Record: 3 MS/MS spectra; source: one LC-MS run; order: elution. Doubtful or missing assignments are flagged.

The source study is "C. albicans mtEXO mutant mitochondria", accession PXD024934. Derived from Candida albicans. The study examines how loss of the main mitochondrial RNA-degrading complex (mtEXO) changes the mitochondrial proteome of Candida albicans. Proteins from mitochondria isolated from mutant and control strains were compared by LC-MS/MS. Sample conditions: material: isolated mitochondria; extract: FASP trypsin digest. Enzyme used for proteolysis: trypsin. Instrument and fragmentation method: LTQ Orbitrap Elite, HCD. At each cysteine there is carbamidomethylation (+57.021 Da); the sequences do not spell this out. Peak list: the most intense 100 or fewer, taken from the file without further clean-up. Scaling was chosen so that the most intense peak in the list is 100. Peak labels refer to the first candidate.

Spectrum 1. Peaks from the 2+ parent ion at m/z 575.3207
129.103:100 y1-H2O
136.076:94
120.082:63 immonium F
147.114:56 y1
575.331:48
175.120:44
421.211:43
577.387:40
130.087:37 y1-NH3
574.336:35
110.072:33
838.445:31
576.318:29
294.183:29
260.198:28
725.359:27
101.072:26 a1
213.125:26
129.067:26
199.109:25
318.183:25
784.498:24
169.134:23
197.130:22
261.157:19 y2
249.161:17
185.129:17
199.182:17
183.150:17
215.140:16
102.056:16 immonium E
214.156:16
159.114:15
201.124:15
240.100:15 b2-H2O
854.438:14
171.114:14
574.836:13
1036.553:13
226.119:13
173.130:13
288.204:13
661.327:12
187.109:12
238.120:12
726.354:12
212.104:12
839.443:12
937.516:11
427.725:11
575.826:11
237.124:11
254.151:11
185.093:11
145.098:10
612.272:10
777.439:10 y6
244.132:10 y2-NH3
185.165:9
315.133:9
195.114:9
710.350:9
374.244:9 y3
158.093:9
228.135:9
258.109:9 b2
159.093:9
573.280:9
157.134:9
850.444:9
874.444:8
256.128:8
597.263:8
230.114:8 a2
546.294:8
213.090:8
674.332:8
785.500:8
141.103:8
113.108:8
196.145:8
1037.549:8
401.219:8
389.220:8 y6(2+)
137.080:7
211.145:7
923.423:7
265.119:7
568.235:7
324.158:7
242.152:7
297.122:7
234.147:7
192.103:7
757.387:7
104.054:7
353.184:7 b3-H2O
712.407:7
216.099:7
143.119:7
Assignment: QEIFQQLNK via the M+2 peak
Confidence: 60%

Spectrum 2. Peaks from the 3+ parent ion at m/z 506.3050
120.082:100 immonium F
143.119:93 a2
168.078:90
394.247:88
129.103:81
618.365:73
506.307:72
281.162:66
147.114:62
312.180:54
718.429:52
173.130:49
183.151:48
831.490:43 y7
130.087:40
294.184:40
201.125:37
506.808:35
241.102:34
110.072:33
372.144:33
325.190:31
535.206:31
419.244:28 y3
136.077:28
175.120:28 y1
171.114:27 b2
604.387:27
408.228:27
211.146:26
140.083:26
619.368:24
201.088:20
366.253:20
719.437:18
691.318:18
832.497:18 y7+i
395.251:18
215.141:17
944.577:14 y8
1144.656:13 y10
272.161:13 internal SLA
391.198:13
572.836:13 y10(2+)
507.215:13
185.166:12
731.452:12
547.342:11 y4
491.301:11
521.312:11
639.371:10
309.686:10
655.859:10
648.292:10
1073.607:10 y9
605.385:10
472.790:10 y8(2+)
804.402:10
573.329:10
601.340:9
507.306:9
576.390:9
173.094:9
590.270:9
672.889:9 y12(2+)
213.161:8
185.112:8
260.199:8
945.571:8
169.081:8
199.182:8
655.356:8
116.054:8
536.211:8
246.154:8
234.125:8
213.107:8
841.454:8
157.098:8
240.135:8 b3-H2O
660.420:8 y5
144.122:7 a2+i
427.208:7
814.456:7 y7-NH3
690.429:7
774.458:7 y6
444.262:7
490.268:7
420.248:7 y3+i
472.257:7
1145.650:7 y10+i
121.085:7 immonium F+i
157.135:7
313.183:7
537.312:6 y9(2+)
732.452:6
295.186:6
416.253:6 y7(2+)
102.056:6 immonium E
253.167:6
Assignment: AVSLAEIGNLKPFR via the M+2 peak
Confidence: 90%
Calculated mass: 1513.8617 Da | Matched intensity: 23% | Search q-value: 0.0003

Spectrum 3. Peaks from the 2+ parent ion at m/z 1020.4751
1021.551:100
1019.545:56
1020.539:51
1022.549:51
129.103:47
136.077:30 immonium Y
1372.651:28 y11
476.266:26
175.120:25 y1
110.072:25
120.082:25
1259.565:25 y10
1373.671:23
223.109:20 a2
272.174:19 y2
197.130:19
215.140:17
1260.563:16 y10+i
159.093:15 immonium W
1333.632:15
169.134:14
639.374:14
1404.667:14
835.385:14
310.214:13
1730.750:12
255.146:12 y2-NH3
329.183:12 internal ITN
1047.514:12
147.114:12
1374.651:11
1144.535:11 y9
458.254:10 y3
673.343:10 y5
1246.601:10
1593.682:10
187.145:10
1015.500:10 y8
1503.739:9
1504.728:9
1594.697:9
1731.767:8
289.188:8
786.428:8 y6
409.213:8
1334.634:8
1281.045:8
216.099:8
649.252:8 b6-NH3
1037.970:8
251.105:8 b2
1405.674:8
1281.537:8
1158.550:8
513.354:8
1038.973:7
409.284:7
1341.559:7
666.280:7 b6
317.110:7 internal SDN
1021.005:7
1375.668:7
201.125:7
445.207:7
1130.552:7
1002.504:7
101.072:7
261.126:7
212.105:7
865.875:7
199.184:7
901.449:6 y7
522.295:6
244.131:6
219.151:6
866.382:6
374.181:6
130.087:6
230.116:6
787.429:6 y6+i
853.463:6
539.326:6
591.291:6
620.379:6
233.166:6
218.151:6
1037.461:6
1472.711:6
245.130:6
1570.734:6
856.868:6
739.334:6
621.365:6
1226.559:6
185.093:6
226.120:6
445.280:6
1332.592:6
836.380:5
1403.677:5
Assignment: SYSDNVIDENDITNWPR via the M+2 peak
Confidence: 99%
Calculated mass: 2036.9076 Da | Matched intensity: 23% | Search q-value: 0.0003